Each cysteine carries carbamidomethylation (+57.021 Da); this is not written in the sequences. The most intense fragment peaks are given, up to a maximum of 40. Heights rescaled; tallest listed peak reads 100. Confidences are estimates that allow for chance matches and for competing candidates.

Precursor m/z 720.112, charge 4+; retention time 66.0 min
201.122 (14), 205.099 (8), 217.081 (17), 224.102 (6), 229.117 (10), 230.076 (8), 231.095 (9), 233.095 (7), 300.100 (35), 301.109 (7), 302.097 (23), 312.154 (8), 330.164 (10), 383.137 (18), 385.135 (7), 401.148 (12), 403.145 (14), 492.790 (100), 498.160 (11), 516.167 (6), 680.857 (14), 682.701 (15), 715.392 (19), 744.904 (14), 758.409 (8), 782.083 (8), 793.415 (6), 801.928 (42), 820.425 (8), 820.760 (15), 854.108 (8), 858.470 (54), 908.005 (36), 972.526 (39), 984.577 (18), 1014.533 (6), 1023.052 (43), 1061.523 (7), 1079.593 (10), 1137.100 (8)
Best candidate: EGMTDADLTEVINKNFDLRPGCIIR (confidence 99%)
Mods: only the fixed ones; Intensity explained: 88%; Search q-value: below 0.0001; Protein match: S-adenosylmethionine synthase (PHATRDRAFT_bd913, B7S466); Residues: 327-351; Precursor neutral mass: 2876.419 Da; Residues whose order the peaks leave open: E1-M3, N15-D17, L18-R19, P20-R25
Fragment assignments: y6 at 715.392, y8 at 984.577, y8^2 at 492.790, y11^2 at 680.857, y12^2 at 744.904, y13^2 at 801.928, y14^2 at 858.470, y15^2 at 908.005, y16^2 at 972.526, y17^2 at 1023.052, y18^2 at 1079.593, y19^2 at 1137.100, y19^3 at 758.409, y20^3 at 782.083, y21^3 at 820.425, y22^3 at 854.108, y13-17^2 at 793.415, y17-17^2 at 1014.533, b3-18 at 300.100, b4-18 at 401.148, int DL-28 at 201.122, int MT-28 at 205.099, int TD at 217.081, int DL at 229.117, int TE at 231.095, int MT at 233.095, int DAD at 302.097, int DLT-18 at 312.154, int DLT at 330.164, int TDAD at 403.145, y21^3+i at 820.760

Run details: This one is from Phaeodactylum tricornutum. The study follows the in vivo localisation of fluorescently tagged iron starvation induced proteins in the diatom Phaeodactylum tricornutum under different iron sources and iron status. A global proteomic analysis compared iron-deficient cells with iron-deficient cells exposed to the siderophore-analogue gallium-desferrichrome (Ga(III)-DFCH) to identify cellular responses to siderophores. Enzymatic digestion was performed using trypsin. The instrument used was Q Exactive Plus.